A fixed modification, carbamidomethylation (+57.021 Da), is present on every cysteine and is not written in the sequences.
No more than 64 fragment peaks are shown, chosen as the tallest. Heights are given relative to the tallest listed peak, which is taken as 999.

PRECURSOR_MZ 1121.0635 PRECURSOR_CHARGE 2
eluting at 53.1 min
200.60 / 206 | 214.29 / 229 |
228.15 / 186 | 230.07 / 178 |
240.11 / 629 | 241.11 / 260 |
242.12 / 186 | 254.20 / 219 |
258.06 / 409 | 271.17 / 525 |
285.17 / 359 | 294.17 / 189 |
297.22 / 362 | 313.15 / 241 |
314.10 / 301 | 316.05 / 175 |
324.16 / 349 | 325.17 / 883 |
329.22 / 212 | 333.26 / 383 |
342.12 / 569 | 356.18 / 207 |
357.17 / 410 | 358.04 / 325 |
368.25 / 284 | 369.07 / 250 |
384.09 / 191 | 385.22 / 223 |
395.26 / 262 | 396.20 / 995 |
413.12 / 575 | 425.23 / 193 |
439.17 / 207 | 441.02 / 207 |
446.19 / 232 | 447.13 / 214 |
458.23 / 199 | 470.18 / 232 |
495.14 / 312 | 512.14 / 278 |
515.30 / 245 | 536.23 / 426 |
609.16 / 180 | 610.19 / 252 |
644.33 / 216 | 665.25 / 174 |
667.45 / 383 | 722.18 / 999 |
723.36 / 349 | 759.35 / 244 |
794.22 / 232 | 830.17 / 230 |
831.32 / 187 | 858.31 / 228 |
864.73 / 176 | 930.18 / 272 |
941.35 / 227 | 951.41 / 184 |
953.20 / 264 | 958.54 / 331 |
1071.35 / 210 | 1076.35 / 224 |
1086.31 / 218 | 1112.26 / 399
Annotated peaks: [(294.17, "y2 +FK"), (536.23, "y4 +NQ"), (667.45, "y5 +M"), (830.17, "y6 +Y"), (958.54, "y7 +Q"), (1086.31, "y8 +Q"), (722.18, "y11²⁺ +LLM"), (271.17, "b3 +QAA"), (342.12, "b4 +A"), (413.12, "b5 +A"), (512.14, "b6 +V"), (254.20, "b3-NH3"), (324.16, "b4-H2O"), (325.17, "b4-NH3"), (395.26, "b5-H2O"), (396.20, "b5-NH3"), (495.14, "b6-NH3"), (385.22, "a5"), (941.35, "y7-NH3 or y16-H2O²⁺"), (1112.26, "precursor-H2O²⁺")]
Peptide: QAAAAVGQTLLMQQYMNQFK [confident]
Elemental formula: C98H157N27O29S2
Calculated monoisotopic mass: 2240.1082 Da
Explained intensity: 44%
From protein: Glutamate 5-kinase 1 (proB, P39820)
Location: 72-91
Stretches of unproven order: Q1-A3, G7-T9, L10-M12, N17-Q18, F19-K20

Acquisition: Sample source (organism): Bacillus subtilis subsp. subtilis NCIB 3610 = ATCC 6051 = DSM 10. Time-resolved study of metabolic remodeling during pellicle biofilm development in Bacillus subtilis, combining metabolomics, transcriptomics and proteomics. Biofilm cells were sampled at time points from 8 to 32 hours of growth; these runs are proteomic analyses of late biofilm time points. Recorded for this sample: strain: NCIB 3610; material: pellicle biofilm cells; time: 28 h. The peptides result from digestion with trypsin. The fragments were produced by HCD. Fragments were measured at unit resolution, so match them within 0.5 m/z.